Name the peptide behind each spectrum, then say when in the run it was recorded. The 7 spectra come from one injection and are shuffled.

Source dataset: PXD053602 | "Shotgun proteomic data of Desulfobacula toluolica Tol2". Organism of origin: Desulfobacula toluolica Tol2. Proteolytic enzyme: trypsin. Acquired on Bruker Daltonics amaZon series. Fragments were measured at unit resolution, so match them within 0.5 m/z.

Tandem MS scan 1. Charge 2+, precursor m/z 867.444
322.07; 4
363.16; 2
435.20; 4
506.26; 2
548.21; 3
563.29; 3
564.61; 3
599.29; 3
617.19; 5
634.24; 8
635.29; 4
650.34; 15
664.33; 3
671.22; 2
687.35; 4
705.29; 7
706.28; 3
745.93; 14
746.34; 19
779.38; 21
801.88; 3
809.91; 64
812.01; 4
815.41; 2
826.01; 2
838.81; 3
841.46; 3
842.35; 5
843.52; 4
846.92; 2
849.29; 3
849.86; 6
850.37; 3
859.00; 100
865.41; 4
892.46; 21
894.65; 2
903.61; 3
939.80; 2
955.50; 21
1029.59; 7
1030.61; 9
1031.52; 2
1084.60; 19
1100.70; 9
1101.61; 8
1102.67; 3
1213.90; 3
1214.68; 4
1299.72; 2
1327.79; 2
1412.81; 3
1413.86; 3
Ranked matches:
* DKYNIAHIESGAIFR (confidence 99%)
Identified fragments: 322.07 y2; 435.20 y3; 506.26 y4; 563.29 y5; 650.34 y6; 779.38 y7; 892.46 y8; 1029.59 y9; 1100.70 y10; 1327.79 y12; 664.33 y12 2+; 746.34 y13 2+; 809.91 y14 2+; 634.24 b5; 705.29 b6; 842.35 b7; 955.50 b8; 1084.60 b9; 1299.72 b12; 1412.81 b13; 617.19 b5-NH3; 687.35 b6-H2O; 635.29 b5 M+1; 706.28 b6 M+1; 843.52 b7 M+1; 1413.86 b13 M+1
Eluted at 85.6 min

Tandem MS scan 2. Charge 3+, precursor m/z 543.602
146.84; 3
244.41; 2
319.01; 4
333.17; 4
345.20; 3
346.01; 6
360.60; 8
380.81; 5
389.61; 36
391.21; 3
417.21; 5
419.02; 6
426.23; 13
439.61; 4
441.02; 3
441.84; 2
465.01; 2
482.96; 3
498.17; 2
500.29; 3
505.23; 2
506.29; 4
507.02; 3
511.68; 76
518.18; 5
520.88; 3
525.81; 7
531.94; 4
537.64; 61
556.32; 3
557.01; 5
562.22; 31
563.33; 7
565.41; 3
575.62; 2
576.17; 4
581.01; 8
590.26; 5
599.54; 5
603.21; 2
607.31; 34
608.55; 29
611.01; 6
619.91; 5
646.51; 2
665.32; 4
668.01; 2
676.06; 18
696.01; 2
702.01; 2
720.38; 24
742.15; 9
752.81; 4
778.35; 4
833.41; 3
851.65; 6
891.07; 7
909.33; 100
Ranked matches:
* GHHSVFLMLTDIMK (confidence 99%)
Identified fragments: 391.21 y3; 506.29 y4; 607.31 y5; 720.38 y6; 360.60 y6 2+; 426.23 y7 2+; 482.96 y8 2+; 556.32 y9 2+; 419.02 b4; 518.18 b5; 665.32 b6; 778.35 b7; 389.61 b7 2+; 909.33 b8; 511.68 b9 2+; 562.22 b10 2+; 619.91 b11 2+; 676.06 b12 2+; 742.15 b13 2+; 537.64 precursor-H2O 3+
Eluted at 128.8 min

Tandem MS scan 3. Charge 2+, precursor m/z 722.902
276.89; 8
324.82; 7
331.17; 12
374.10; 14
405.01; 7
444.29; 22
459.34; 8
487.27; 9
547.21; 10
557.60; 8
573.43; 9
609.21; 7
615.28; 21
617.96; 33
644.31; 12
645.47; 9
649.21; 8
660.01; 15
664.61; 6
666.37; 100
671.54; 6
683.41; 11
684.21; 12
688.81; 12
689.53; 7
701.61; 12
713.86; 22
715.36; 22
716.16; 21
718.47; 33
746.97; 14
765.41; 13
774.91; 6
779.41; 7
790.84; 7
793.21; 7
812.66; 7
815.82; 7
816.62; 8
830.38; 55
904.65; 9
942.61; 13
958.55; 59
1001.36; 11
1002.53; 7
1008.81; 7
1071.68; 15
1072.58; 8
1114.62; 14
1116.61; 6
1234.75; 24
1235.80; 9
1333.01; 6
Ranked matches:
* LPYLQDAAELLAK (confidence 99%)
Identified fragments: 331.17 y3; 444.29 y4; 573.43 y5; 644.31 y6; 715.36 y7; 830.38 y8; 958.55 y9; 1071.68 y10; 1234.75 y11; 617.96 y11 2+; 666.37 y12 2+; 374.10 b3; 487.27 b4; 615.28 b5; 1001.36 b9; 1114.62 b10; 713.86 precursor-H2O 2+; 1002.53 b9 M+1; 1072.58 y10 M+1; 1235.80 y11 M+1
Eluted at 141.6 min

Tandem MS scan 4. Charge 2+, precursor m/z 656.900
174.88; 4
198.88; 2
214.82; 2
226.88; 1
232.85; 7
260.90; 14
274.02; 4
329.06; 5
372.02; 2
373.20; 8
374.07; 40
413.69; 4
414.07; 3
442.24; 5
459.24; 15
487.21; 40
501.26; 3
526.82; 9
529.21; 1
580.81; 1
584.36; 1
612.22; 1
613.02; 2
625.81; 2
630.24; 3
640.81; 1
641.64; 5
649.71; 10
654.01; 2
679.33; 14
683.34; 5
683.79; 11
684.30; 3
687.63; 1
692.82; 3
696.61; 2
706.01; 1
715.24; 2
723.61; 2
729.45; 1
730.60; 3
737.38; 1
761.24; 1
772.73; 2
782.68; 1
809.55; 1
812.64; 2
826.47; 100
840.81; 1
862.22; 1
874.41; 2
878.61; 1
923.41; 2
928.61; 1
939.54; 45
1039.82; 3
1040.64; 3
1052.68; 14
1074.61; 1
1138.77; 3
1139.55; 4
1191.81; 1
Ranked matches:
* IFILPVEQVVR (confidence 99%)
Identified fragments: 174.88 y1; 274.02 y2; 373.20 y3; 501.26 y4; 630.24 y5; 826.47 y7; 413.69 y7 2+; 939.54 y8; 1052.68 y9; 526.82 y9 2+; 260.90 b2; 374.07 b3; 487.21 b4; 683.34 b6; 1138.77 b10; 459.24 a4
Eluted at 134.7 min

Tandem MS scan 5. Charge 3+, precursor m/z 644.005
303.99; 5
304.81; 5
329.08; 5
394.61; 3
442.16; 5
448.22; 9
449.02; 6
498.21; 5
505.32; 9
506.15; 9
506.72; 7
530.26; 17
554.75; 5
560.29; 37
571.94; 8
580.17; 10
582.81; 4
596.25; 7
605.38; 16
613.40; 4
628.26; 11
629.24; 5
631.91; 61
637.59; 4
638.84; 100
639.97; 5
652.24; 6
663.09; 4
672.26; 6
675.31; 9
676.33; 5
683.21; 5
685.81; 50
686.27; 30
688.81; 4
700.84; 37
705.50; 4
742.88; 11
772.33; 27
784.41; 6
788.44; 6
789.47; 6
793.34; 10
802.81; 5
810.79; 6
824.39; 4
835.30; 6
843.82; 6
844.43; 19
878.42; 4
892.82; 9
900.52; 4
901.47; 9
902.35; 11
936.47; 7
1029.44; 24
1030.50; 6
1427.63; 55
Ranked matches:
* RFPELEKELLDSYYK (confidence 99%)
Identified fragments: 560.29 y4; 675.31 y5; 788.44 y6; 394.61 y6 2+; 901.47 y7; 580.17 y9 2+; 700.84 y11 2+; 530.26 b4; 772.33 b6; 900.52 b7; 1029.44 b8; 571.94 b9 2+; 628.26 b10 2+; 685.81 b11 2+; 892.82 b14 2+; 878.42 y14-H2O 2+; 676.33 y5 M+1
Eluted at 111.6 min

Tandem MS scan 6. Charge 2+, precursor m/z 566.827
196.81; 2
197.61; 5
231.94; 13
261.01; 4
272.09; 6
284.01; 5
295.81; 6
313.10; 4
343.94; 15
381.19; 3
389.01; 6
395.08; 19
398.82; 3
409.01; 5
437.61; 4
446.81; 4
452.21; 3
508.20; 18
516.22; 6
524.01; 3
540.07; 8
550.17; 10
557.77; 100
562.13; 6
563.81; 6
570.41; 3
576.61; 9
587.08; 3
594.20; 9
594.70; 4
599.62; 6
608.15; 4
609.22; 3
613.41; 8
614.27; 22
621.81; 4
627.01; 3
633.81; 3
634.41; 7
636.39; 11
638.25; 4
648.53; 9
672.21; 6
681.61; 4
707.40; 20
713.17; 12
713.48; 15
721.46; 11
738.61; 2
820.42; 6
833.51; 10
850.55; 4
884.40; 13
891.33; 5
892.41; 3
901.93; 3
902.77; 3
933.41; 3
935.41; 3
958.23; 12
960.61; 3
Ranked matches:
* QLALAQLYGR (confidence 99%)
Identified fragments: 231.94 y2; 395.08 y3; 508.20 y4; 636.39 y5; 707.40 y6; 820.42 y7; 891.33 y8; 313.10 b3; 958.23 b9; 721.46 b7-NH3; 884.40 b8-NH3; 557.77 precursor-H2O 2+; 892.41 y8 M+1
Eluted at 90.7 min

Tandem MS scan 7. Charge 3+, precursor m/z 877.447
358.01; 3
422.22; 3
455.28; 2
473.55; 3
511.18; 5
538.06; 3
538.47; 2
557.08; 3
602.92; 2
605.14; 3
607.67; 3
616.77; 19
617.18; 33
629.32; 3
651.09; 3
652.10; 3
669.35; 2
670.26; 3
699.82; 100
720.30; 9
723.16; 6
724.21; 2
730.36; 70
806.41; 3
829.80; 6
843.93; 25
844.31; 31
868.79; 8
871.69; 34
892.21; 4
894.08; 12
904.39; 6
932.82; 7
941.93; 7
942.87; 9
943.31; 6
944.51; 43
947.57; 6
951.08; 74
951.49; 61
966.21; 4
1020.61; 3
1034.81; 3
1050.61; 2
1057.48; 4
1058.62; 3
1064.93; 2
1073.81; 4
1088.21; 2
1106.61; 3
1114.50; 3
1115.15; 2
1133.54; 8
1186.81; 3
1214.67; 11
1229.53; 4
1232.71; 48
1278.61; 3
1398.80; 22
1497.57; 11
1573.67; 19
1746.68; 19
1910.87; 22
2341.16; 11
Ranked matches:
* AKEYIDKGDLVPDEITIPMVLDR (confidence 99%)
Identified fragments: 730.36 y6; 422.22 y7 2+; 944.51 y8; 1057.48 y9; 1186.81 y10; 1398.80 y12; 699.82 y12 2+; 1497.57 y13; 806.41 y14 2+; 892.21 y16 2+; 1910.87 y17; 605.14 b5; 720.30 b6; 1020.61 b9; 1133.54 b10; 1232.71 b11; 617.18 b11 2+; 723.16 b13 2+; 1573.67 b14; 844.31 b15 2+; 894.08 b16 2+; 951.08 b17 2+; 1064.93 b19 2+; 1114.50 b20 2+; 2341.16 b21; 1214.67 b11-H2O; 941.93 b17-H2O 2+; 942.87 b17-NH3 2+; 871.69 precursor-H2O 3+
Eluted at 137.5 min